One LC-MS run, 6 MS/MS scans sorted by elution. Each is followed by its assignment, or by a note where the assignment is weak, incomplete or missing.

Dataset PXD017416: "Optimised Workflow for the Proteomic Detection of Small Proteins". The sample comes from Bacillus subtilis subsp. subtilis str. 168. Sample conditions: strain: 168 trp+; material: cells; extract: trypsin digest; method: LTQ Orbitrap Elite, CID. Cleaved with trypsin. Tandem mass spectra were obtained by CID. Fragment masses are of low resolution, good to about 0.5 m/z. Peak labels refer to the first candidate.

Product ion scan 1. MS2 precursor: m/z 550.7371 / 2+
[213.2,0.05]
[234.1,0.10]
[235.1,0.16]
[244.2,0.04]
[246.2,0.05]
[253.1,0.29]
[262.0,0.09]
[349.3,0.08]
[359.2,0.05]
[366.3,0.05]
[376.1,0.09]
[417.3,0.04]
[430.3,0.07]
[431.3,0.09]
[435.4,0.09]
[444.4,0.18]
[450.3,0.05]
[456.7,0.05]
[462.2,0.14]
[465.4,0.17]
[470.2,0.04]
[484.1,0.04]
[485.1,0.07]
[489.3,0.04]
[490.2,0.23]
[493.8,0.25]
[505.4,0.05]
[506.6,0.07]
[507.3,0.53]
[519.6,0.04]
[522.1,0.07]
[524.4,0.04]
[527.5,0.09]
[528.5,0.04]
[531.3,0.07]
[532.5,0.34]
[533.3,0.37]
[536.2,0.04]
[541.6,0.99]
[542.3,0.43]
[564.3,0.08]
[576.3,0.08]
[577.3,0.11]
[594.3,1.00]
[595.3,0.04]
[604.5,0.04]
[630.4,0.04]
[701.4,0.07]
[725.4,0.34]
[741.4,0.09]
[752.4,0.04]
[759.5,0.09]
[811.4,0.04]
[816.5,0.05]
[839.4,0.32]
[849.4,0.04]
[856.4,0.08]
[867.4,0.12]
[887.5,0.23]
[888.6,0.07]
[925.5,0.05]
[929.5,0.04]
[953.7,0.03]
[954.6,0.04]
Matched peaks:
- y3, 349.3
- y4, 450.3
- y5, 507.3
- y6, 594.3
- y7, 725.4
- y8, 839.4
- y9++, 493.8
- b3, 262.0
- b4, 376.1
- b8, 752.4
- b9, 867.4
- b3-H2O, 244.2
- b4-NH3, 359.2
- b9-H2O, 849.4
- a3 or y2, 234.1
- b5-NH3 or y5-NH3, 490.2
- b6-NH3 or y6-NH3, 577.3
- parent-H2O++, 541.6
- y6 M+1, 595.3
Leading candidate: GGFNMSGTDSK
How sure: 99%
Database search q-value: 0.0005
Protein: 1-pyrroline-5-carboxylate dehydrogenase (rocA, P39634)
Order not fixed by the main ion series: S10-K11

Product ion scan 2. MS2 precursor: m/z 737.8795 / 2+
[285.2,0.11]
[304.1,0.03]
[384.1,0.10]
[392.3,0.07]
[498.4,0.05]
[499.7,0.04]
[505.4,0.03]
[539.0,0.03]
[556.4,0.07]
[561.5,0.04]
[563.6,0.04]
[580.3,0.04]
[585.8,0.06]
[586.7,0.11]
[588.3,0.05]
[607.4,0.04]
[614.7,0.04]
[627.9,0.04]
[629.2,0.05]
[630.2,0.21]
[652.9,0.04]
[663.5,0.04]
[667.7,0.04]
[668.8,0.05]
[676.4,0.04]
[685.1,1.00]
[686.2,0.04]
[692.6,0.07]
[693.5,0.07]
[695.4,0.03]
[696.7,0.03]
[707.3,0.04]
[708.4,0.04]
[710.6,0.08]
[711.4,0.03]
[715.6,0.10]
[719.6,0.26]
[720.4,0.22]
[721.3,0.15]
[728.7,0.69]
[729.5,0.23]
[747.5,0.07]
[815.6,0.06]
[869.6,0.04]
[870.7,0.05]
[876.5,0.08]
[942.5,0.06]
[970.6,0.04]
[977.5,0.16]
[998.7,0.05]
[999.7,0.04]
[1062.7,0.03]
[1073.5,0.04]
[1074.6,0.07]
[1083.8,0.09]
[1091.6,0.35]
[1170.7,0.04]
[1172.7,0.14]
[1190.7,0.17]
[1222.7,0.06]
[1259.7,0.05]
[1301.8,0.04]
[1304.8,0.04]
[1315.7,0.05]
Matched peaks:
- y4, 392.3
- y5, 505.4
- y7, 747.5
- y8, 876.5
- y9, 977.5
- y10, 1091.6
- y11, 1190.7
- y12, 1304.8
- y12++, 652.9
- b2, 285.2
- b3, 384.1
- b4, 498.4
- b8, 970.6
- b9, 1083.8
- b10, 1170.7
- y10-H2O, 1073.5
- y10-NH3, 1074.6
- y11-H2O, 1172.7
- b6-H2O, 710.6
- a8, 942.5
Leading candidate: (+57.02)-INVNTENQISSAK
How sure: 85%
Lower-ranked matches: none of these, probability 15%
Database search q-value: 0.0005
Protein: Probable fructose-bisphosphate aldolase (fbaA, P13243)
Order not fixed by the main ion series: N7-Q8, S11-K13

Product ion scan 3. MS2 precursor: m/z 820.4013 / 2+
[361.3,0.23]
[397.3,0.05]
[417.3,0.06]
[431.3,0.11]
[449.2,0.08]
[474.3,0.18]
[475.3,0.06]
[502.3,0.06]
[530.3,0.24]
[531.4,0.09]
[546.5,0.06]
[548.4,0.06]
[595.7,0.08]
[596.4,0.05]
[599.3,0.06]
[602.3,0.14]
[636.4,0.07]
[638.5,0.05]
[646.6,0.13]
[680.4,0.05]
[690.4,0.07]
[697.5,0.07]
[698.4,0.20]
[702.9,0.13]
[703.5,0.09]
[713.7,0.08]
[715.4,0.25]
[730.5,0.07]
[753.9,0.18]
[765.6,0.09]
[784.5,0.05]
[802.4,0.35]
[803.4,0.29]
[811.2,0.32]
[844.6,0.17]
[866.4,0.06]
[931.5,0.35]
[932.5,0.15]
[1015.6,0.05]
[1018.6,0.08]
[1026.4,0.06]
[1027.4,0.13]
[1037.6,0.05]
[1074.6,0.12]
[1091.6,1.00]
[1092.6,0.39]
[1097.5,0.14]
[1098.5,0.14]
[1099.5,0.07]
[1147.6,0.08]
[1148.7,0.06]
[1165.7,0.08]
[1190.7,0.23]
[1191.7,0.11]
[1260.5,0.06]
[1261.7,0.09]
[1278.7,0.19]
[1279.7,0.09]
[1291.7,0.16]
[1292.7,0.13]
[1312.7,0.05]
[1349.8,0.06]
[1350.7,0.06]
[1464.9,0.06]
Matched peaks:
- y3, 361.3
- y4, 474.3
- y5, 602.3
- y6, 730.5
- y7, 844.6
- y8, 931.5
- y9, 1091.6
- y9++, 546.5
- y10, 1190.7
- y11, 1291.7
- y11++, 646.6
- y12++, 702.9
- y13++, 784.5
- b4, 449.2
- b5, 548.4
- b9, 1037.6
- b10, 1165.7
- b11, 1278.7
- b12, 1349.8
- b13, 1464.9
- b4-H2O, 431.3
- b5-H2O, 530.3
- b6-H2O, 690.4
- b10-H2O, 1147.6
- b11-H2O, 1260.5
- b11-NH3, 1261.7
- a6, 680.4
- parent-H2O++, 811.2
- y4 M+1, 475.3
- b5-H2O M+1, 531.4
- y8 M+1, 932.5
- y9 M+1, 1092.6
- y10 M+1, 1191.7
- b11 M+1, 1279.7
- y11 M+1, 1292.7
- b12 M+1, 1350.7
Leading candidate: AYLTVC(+57.02)SNQQIADR picked at isotope +1
How sure: 99%
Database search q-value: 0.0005
Protein: Dihydroorotate dehydrogenase B (NAD(+)), electron transfer subunit (pyrK, P25983)
Order not fixed by the main ion series: none

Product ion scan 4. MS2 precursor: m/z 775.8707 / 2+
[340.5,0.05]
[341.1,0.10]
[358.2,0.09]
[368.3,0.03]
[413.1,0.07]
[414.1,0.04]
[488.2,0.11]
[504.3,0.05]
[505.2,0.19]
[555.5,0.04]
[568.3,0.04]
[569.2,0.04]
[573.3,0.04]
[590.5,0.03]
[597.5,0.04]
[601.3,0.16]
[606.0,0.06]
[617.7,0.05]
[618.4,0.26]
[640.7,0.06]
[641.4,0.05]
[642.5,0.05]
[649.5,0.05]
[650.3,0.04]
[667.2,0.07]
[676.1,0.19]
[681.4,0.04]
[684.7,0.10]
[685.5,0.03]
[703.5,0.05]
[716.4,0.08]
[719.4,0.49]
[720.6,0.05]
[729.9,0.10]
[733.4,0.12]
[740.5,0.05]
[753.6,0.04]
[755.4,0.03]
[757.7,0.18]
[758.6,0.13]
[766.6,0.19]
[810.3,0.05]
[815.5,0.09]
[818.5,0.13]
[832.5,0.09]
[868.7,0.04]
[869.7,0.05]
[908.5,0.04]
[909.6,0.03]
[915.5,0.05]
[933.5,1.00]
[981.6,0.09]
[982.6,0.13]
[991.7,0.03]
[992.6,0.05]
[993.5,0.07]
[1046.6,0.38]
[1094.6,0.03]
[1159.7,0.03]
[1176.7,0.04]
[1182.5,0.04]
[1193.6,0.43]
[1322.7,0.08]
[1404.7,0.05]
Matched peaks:
- y4, 504.3
- y6, 719.4
- y7, 818.5
- y8, 933.5
- y9, 1046.6
- y10, 1193.6
- y10++, 597.5
- y11, 1322.7
- b3, 358.2
- b4, 505.2
- b6, 733.4
- b7, 832.5
- b12, 1404.7
- b3-NH3, 341.1
- b4-NH3, 488.2
- b6-NH3, 716.4
- b7-NH3, 815.5
- b10-NH3, 1159.7
- b5-NH3 or y5-NH3, 601.3
- y5 or b5, 618.4
- y6 M+1, 720.6
Leading candidate: (+57.02)-NGEFIDVTNEDLK
How sure: 50%
Lower-ranked matches: none of these, probability 50%

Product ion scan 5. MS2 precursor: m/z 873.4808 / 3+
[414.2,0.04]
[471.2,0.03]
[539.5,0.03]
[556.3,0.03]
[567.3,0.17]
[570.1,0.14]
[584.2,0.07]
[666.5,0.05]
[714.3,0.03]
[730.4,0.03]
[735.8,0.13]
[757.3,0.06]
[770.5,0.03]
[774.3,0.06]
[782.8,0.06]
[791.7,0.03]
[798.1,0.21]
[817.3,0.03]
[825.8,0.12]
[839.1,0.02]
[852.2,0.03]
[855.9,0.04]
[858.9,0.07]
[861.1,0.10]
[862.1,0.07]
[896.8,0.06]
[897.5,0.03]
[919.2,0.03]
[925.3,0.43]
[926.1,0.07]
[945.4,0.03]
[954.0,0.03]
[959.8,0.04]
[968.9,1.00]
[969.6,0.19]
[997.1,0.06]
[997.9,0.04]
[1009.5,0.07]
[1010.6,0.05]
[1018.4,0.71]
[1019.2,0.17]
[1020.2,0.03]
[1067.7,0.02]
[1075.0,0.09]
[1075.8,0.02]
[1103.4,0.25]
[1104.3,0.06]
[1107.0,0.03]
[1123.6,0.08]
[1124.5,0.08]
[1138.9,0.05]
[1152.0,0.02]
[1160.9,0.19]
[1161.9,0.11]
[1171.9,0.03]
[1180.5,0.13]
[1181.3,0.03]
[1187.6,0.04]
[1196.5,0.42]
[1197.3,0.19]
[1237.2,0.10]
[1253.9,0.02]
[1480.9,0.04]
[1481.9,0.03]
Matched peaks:
- y10, 1138.9
- y10++, 570.1
- y11, 1253.9
- y15++, 825.8
- y16++, 861.1
- y17++, 896.8
- y18++, 925.3
- y19++, 968.9
- y20++, 1018.4
- y21++, 1075.0
- y22++, 1103.4
- y22+++, 735.8
- y23++, 1160.9
- y24++, 1196.5
- y24+++, 798.1
- b4, 414.2
- b5, 471.2
- b6, 584.2
- b8, 770.5
- b16, 1480.9
- b19++, 919.2
- b23++, 1123.6
- b24++, 1180.5
- b6-NH3, 567.3
- b16 M+1, 1481.9
Leading candidate: (+57.02)-GLADGLVSGAAHSTADTVRPALQIIK
How sure: 65%
Lower-ranked matches: none of these, probability 35%

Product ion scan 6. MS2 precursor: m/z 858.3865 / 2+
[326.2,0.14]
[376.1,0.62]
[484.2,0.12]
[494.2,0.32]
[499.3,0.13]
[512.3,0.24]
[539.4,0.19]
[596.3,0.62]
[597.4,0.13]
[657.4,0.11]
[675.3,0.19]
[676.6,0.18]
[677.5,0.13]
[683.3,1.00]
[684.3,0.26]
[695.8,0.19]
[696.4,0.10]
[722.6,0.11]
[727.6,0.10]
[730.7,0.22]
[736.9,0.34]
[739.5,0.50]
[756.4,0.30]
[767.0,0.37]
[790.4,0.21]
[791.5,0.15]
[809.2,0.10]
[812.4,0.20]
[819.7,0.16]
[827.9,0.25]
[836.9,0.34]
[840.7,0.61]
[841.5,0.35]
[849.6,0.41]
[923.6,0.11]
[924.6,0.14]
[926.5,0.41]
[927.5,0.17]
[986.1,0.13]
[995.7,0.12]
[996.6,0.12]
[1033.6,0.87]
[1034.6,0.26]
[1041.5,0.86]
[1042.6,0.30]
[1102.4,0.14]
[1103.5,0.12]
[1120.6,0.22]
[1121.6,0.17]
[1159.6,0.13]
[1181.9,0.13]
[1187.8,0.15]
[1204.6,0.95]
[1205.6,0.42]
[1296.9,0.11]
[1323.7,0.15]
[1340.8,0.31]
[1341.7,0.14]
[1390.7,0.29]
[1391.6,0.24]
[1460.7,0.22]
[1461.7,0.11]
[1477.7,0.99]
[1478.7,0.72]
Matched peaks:
- y3, 376.1
- y4, 539.4
- y5, 596.3
- y6, 683.3
- y7, 812.4
- y8, 926.5
- y9, 1041.5
- y10, 1204.6
- y11, 1390.7
- y11++, 695.8
- y12, 1477.7
- y12++, 739.5
- b3, 326.2
- b4, 512.3
- b5, 675.3
- b6, 790.4
- b8, 1033.6
- b9, 1120.6
- b11, 1340.8
- b5-H2O, 657.4
- b10-H2O, 1159.6
- b11-NH3, 1323.7
- parent-H2O++, 849.6
- y5 M+1, 597.4
- y6 M+1, 684.3
- y8 M+1, 927.5
- b8 M+1, 1034.6
- y9 M+1, 1042.6
- b9 M+1, 1121.6
- y10 M+1, 1205.6
- b11 M+1, 1341.7
- y11 M+1, 1391.6
- y12 M+1, 1478.7
Leading candidate: (+26.02)-VISWYDNESGYSNR
How sure: 80%
Lower-ranked matches: none of these, probability 20%